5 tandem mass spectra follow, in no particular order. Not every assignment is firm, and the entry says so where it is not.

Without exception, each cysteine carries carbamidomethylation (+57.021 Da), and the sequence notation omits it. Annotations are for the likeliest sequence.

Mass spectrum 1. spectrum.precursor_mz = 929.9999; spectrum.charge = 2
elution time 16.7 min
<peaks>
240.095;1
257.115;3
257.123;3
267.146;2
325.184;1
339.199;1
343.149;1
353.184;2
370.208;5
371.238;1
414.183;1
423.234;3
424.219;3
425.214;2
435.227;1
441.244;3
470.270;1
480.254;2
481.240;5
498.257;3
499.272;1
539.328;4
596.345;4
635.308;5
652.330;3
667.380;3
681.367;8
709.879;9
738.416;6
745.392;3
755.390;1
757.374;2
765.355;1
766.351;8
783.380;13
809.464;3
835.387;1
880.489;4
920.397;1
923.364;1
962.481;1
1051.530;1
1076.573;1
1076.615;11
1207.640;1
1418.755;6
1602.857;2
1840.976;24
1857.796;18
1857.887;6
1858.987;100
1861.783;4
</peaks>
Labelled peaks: 371.238 = y(3), 539.328 = y(5), 596.345 = y(6), 667.380 = y(7), 738.416 = y(8), 809.464 = y(9), 880.489 = y(10), 1076.615 = y(12), 1207.640 = y(13), 681.367 = y(15)++, 1418.755 = y(16), 709.879 = y(16)++, 745.392 = y(17)++, 1602.857 = y(18), 257.123 = b(2), 370.208 = b(3), 441.244 = b(4), 498.257 = b(5), 652.330 = b(7), 783.380 = b(8), 240.095 = b(2)-NH3, 353.184 = b(3)-NH3, 423.234 = b(4)-H2O, 424.219 = b(4)-NH3, 480.254 = b(5)-H2O, 481.240 = b(5)-NH3, 635.308 = b(7)-NH3, 765.355 = b(8)-H2O, 766.351 = b(8)-NH3, 962.481 = b(10)-NH3, 470.270 = a(5), 1858.987 = p, 339.199 = int LAGP
Candidates:
1. QQLAGPGMPVAAAAGPAPVR	0.99
Elemental formula: C81H135N25O23S | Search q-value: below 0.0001 | Source protein: Major facilitator superfamily MFS_1 (Amuc_1424, B2UKX3) | Position in protein: 273-292 | Organism: Akkermansia muciniphila | Measured neutral mass: 1857.985 Da | Stretches of unproven order: P6-G7, P9-V10, P16-A17, P18-R20

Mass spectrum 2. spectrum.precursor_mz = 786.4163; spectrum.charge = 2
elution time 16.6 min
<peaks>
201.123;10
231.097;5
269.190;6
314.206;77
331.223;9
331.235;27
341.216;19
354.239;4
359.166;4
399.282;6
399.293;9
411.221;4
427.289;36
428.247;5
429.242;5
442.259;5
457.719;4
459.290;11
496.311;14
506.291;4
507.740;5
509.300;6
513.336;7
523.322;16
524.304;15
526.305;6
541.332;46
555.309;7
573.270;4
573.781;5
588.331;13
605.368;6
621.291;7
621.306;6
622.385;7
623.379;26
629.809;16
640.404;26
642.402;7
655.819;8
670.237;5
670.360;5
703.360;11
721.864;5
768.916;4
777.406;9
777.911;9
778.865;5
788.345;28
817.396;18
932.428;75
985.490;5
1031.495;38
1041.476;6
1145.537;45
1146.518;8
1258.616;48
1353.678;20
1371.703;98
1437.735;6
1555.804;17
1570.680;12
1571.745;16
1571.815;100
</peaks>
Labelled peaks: 331.235 = y(3), 459.290 = y(4), 588.331 = y(5), 703.360 = y(6), 817.396 = y(7), 932.428 = y(8), 1031.495 = y(9), 1145.537 = y(10), 573.270 = y(10)++, 1258.616 = y(11), 629.809 = y(11)++, 1371.703 = y(12), 201.123 = b(2), 314.206 = b(3), 427.289 = b(4), 541.332 = b(5), 640.404 = b(6), 442.259 = y(4)-NH3, 457.719 = y(8)-H2O++, 507.740 = y(9)-NH3++, 621.306 = y(11)-NH3++, 1353.678 = y(12)-H2O, 523.322 = b(5)-H2O, 524.304 = b(5)-NH3, 622.385 = b(6)-H2O, 623.379 = b(6)-NH3, 399.293 = a(4), 513.336 = a(5), 777.406 = p-H2O++, 777.911 = p-NH3++, 1571.815 = p, 341.216 = int LLN
Candidates:
1. TVLLNVDNDEQAIK	0.99
Elemental formula: C67H114N18O25 | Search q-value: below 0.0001 | Source protein: Major facilitator superfamily MFS_1 (Amuc_1424, B2UKX3) | Position in protein: 622-635 | Organism: Akkermansia muciniphila | Measured neutral mass: 1570.818 Da | Stretches of unproven order: T1-V2, A12-K14

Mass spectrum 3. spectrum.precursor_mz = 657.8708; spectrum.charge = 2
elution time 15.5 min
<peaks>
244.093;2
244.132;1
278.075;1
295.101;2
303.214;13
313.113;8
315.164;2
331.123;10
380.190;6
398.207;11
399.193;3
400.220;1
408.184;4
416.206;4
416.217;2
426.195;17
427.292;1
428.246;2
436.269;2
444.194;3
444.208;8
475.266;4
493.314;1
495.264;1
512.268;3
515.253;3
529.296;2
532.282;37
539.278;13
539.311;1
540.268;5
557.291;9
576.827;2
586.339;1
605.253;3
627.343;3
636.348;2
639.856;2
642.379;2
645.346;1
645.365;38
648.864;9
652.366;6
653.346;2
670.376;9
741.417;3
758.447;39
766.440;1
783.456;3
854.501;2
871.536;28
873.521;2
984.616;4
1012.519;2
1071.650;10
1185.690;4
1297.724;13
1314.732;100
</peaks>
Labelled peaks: 303.214 = y(2), 475.266 = y(4), 532.282 = y(5), 645.365 = y(6), 758.447 = y(7), 871.536 = y(8), 436.269 = y(8)++, 984.616 = y(9), 1071.650 = y(10), 1185.690 = y(11), 244.093 = b(2), 331.123 = b(3), 444.208 = b(4), 557.291 = b(5), 670.376 = b(6), 783.456 = b(7), 1012.519 = b(10), 515.253 = y(5)-NH3, 741.417 = y(7)-NH3, 854.501 = y(8)-NH3, 313.113 = b(3)-H2O, 426.195 = b(4)-H2O, 539.278 = b(5)-H2O, 540.268 = b(5)-NH3, 652.366 = b(6)-H2O, 653.346 = b(6)-NH3, 766.440 = b(7)-NH3, 529.296 = a(5), 642.379 = a(6), 648.864 = p-H2O++, 1314.732 = p, 315.164 = int NSI, 427.292 = int SILL, 428.246 = int NSIL
Candidates:
1. ENSILLIGGDKR	0.60
2. ENSIILIGGDKR	0.35
Measured neutral mass: 1313.727 Da

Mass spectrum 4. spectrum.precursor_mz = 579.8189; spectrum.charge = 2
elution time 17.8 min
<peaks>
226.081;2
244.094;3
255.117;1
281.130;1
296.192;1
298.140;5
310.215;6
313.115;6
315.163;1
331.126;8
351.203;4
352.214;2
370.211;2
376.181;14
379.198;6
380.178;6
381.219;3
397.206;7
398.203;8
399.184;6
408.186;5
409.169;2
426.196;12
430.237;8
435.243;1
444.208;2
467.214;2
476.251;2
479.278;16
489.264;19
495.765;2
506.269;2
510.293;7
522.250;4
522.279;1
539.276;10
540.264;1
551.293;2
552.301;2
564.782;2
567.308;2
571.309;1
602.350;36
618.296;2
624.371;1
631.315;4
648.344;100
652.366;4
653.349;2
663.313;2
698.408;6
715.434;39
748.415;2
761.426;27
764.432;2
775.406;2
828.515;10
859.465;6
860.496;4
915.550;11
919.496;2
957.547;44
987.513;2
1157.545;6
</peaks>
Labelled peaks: 376.181 = y(4), 489.264 = y(5), 602.350 = y(6), 715.434 = y(7), 828.515 = y(8), 915.550 = y(9), 244.094 = b(2), 331.126 = b(3), 444.208 = b(4), 698.408 = y(7)-NH3, 226.081 = b(2)-H2O, 313.115 = b(3)-H2O, 426.196 = b(4)-H2O, 539.276 = b(5)-H2O, 540.264 = b(5)-NH3, 652.366 = b(6)-H2O, 653.349 = b(6)-NH3, 571.309 = p-NH3++, 315.163 = int NSI
Candidates:
1. ENSILLIGGDK	0.60
2. ENSIILIGGDK	0.35
Measured neutral mass: 1157.623 Da
Apparently also in the isolation window: EAPVIPFGTAR, 2+, precursor 579.32. Ions: 298.140 = b(3), 397.206 = b(4), 510.293 = b(5), 551.293 = y(5), 648.344 = y(6), 761.426 = y(7), 860.496 = y(8), 957.547 = y(9)

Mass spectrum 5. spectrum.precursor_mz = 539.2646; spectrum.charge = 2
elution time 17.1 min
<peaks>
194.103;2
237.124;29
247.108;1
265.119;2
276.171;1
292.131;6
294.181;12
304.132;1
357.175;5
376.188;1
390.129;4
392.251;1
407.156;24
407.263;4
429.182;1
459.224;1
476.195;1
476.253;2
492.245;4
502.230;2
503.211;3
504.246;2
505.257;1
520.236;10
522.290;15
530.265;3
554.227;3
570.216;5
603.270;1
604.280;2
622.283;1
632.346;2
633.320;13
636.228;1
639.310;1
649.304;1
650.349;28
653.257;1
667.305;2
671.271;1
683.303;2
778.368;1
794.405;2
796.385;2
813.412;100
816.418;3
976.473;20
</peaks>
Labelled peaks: 294.181 = y(2), 407.263 = y(3), 522.290 = y(4), 650.349 = y(5), 813.412 = y(6), 976.473 = y(7), 265.119 = b(2), 671.271 = b(5), 276.171 = y(2)-H2O, 632.346 = y(5)-H2O, 633.320 = y(5)-NH3, 796.385 = y(6)-NH3, 247.108 = b(2)-H2O, 653.257 = b(5)-H2O, 237.124 = a(2), 530.265 = p-H2O++, 292.131 = int YQ, 357.175 = int QDI, 376.188 = int DIF, 407.156 = int YQD, 504.246 = int QDIF, 520.236 = int YQDI, 570.216 = int YYQD
Candidates:
1. TYYQDIFK	0.99
Elemental formula: C52H72N10O15 | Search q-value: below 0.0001 | Source protein: Major facilitator superfamily MFS_1 (Amuc_1424, B2UKX3) | Position in protein: 94-101 | Organism: Akkermansia muciniphila | Measured neutral mass: 1076.515 Da | Stretches of unproven order: F7-K8

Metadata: This one is from Akkermansia muciniphila ATCC BAA-835. The sample: strain: ATCC BAA-835; treatment: monoculture; medium: BHI base medium; material: cell pellet; time: 24 h. Enzymatic digestion was performed using trypsin. MS/MS acquired on timsTOF Pro.